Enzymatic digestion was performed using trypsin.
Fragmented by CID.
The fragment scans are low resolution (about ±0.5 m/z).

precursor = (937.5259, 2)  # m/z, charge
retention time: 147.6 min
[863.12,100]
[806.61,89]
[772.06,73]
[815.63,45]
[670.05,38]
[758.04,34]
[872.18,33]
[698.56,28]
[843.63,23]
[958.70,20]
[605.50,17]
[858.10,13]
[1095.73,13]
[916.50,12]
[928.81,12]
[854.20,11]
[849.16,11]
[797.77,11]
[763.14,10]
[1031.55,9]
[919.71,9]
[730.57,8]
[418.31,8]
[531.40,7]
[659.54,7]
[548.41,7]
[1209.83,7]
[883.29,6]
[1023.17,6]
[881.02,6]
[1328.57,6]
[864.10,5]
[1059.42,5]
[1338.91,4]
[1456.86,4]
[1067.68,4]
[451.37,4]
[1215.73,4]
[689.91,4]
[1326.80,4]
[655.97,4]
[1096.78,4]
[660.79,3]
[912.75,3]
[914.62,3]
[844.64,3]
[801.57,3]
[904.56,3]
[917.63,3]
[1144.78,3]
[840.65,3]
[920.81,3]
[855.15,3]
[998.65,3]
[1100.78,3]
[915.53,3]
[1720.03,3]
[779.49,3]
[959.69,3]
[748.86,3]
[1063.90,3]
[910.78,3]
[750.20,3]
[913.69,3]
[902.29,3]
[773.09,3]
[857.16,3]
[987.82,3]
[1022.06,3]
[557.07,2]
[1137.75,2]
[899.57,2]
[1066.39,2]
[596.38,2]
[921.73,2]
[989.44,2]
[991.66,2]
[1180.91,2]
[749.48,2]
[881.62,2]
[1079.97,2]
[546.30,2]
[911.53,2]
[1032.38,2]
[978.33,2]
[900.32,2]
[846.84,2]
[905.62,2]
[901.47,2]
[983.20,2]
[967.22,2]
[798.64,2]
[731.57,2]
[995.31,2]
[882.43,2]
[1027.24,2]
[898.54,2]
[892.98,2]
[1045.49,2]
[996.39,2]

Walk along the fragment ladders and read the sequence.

Precursor at m/z 937.5259 and 2+, hence neutral mass 1873.037 Da.

The y series goes from the C-terminus, and its starting value is water plus a proton (19.018):
y ion 779.49: +760.47 = a gap, not read here
y ion 916.50: +137.01 = H
y ion 1031.55: +115.05 = D
y ion 1215.73: +184.18 = a gap (could be A + L/I, or P + S, in either order)
y ion 1456.86: +241.13 = a gap (could be L/I + Q, in either order)
From the final y ion to the full peptide (MH+): 417.18 = L/I with the terminal +304.21

b series, N-terminal end first, starting from the mass of a proton (1.007):
b1 418.31: +417.30 = L/I with the terminal +304.21
b2 531.40: +113.09 = L/I
b3 659.54: +128.14 = Q
b4 730.57: +71.03 = A
b5 843.63: +113.06 = L/I
b6 958.70: +115.07 = D
b7 1095.73: +137.03 = H
b8 1209.83: +114.10 = N
b9 1338.91: +129.08 = E
From the last b ion up to MH+ less water: 517.12 = a gap, not read here

Combined: [TMTpro]-LLQALDHNE<517.12>. These steps give only the mass of each gap. L stands for leucine or isoleucine, which have the same mass.

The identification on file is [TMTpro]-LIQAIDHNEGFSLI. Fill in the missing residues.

- GFSLI: calculated 517.290, observed 517.12
The peptide's calculated mass is 1873.027 Da.

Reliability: 0.99
Annotation: 418.31 -> b1; 531.40 -> b2; 605.50 -> b8++; 659.54 -> b3; 670.05 -> b9++; 698.56 -> b10++; 730.57 -> b4; 731.57 -> b4 isotope; 763.14 -> b11-H2O++; 772.06 -> b11++; 779.49 -> y7; 806.61 -> b12-H2O++; 815.63 -> b12++ or a5; 843.63 -> b5; 844.64 -> b5 isotope; 863.12 -> b13-H2O++; 872.18 -> b13++; 898.54 -> y8-H2O; 899.57 -> y8-NH3; 916.50 -> y8; 917.63 -> y8 isotope; 928.81 -> p-H2O++; 958.70 -> b6; 959.69 -> b6 isotope; 1031.55 -> y9; 1032.38 -> y9 isotope; 1067.68 -> a7; 1095.73 -> b7; 1096.78 -> b7 isotope; 1209.83 -> b8; 1215.73 -> y11; 1338.91 -> b9; 1456.86 -> y13